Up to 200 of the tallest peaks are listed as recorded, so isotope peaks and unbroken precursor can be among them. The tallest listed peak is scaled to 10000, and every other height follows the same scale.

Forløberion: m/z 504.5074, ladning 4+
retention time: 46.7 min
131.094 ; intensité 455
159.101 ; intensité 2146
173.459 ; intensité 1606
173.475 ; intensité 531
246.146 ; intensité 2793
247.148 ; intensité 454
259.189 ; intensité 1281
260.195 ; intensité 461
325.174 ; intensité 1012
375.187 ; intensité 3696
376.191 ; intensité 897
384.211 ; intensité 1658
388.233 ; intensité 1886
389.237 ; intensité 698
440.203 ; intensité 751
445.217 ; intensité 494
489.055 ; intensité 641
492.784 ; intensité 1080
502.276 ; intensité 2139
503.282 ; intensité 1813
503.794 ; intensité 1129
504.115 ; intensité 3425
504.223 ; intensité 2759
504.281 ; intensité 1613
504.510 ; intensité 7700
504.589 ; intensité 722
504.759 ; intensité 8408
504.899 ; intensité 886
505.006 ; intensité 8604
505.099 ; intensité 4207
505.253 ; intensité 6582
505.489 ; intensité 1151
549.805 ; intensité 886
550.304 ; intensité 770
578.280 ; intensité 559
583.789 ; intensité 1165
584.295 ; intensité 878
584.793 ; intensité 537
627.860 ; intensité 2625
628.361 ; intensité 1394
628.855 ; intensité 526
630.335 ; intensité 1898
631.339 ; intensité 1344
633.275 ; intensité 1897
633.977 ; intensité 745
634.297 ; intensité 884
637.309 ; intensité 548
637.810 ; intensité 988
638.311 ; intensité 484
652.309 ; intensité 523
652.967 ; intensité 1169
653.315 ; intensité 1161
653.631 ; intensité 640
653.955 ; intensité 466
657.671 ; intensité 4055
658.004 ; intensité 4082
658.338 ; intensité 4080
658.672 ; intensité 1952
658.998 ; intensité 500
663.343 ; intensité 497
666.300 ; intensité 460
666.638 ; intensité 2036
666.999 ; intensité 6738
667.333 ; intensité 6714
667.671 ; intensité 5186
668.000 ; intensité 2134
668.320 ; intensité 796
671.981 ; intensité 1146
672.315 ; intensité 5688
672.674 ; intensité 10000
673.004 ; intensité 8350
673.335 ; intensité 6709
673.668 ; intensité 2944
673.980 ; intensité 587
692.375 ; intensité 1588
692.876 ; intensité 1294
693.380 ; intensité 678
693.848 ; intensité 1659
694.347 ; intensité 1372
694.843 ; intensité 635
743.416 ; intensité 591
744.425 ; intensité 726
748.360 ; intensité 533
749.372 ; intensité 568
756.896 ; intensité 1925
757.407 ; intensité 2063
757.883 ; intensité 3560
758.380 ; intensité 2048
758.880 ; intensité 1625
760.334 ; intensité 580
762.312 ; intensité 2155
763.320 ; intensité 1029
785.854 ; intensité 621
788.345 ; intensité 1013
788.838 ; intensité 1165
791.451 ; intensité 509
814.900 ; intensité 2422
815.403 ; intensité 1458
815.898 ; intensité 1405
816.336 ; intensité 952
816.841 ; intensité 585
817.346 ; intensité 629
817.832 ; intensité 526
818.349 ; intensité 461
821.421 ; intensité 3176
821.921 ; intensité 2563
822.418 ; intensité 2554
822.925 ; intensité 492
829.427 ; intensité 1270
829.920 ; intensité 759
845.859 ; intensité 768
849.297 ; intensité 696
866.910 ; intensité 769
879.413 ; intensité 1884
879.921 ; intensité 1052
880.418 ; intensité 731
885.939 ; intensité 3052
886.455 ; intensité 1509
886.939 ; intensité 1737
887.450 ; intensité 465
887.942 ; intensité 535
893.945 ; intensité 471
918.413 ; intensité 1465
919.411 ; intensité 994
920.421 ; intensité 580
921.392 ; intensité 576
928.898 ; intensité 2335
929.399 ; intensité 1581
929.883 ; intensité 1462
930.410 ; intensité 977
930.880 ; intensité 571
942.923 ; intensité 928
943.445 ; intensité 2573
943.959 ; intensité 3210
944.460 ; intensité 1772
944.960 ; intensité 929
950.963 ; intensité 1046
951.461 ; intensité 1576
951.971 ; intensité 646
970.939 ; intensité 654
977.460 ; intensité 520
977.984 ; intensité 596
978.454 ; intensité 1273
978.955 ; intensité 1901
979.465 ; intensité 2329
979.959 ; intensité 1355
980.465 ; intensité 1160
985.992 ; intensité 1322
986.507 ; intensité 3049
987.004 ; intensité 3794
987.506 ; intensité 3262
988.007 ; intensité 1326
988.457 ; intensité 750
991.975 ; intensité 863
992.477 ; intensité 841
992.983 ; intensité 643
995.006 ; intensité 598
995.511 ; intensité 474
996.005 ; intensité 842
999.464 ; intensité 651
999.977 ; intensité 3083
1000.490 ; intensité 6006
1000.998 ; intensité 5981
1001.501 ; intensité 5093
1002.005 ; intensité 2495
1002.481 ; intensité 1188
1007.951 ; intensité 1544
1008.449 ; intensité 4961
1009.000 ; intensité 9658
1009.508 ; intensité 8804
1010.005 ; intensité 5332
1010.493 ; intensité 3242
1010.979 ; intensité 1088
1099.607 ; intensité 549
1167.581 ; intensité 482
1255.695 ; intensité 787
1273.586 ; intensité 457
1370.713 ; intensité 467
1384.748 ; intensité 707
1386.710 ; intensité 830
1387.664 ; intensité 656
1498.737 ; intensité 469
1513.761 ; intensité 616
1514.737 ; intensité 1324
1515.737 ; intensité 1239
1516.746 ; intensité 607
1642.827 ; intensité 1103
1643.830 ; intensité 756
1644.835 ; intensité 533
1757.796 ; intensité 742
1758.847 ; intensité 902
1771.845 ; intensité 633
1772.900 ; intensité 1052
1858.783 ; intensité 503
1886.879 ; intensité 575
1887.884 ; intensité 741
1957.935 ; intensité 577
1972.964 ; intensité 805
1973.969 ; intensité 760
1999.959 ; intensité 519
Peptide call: VEEEEERNQILQNEKK - confident, 99%
Modifications: none; Monoisotopic mass: 2013.9967 Da; Mass error: +1.9 ppm; Intensity explained: 31%; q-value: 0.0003; Protein: Myosin-10 (Myh10, Q61879); Position in protein: 931-946; Organism: Mus musculus; Order not shown by the fragments: Q9-I10
Peak labels: 131.094 is z1 +K | 259.189 is z2 +K | 388.233 is z3 +E | 502.276 is z4 +N | 630.335 is z5 +Q | 743.416 is z6 +L | 492.784 is z8²⁺ +QI | 549.805 is z9²⁺ +N | 627.860 is z10²⁺ +R | 692.375 is z11²⁺ +E | 756.896 is z12²⁺ +E | 821.421 is z13²⁺ +E | 885.939 is z14²⁺ +E | 633.977 is z15³⁺ +E | 246.146 is c2 +VE | 375.187 is c3 +E | 633.275 is c5 +EE | 762.312 is c6 +E | 918.413 is c7 +R | 1273.586 is c10 +NQI | 637.309 is c10²⁺ | 1386.710 is c11 +L | 693.848 is c11²⁺ | 1514.737 is c12 +Q | 757.883 is c12²⁺ | 814.900 is c13²⁺ +N | 879.413 is c14²⁺ +E | 260.195 is z2+H | 389.237 is z3+H | 503.282 is z4+H | 631.339 is z5+H | 744.425 is z6+H | 1099.607 is z9+H | 1384.748 is z11+H | 504.510 is precursor⁴⁺ | 247.148 is c2 isotope | 376.191 is c3 isotope | 504.759 is precursor⁴⁺ isotope | 505.006 is precursor⁴⁺ 2nd isotope | 505.253 is precursor⁴⁺ 3rd isotope | 550.304 is z9²⁺ isotope | 628.361 is z10²⁺ isotope | 692.876 is z11²⁺ isotope | 693.380 is z11²⁺ 2nd isotope | 694.347 is c11²⁺ isotope | 694.843 is c11²⁺ 2nd isotope | 758.380 is c12²⁺ isotope | 758.880 is c12²⁺ 2nd isotope | 763.320 is c6 isotope | 815.403 is c13²⁺ isotope | 815.898 is c13²⁺ 2nd isotope | 821.921 is z13²⁺ isotope | 822.418 is z13²⁺ 2nd isotope | 822.925 is z13²⁺ 3rd isotope | 879.921 is c14²⁺ isotope | 880.418 is c14²⁺ 2nd isotope | 919.411 is c7 isotope | 920.421 is c7 2nd isotope | 1515.737 is c12 isotope | 1516.746 is c12 2nd isotope

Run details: Sample source (organism): Mus musculus. Proteins were proteolysed with trypsin. Spectra from LTQ Orbitrap Elite, fragmentation method ETD.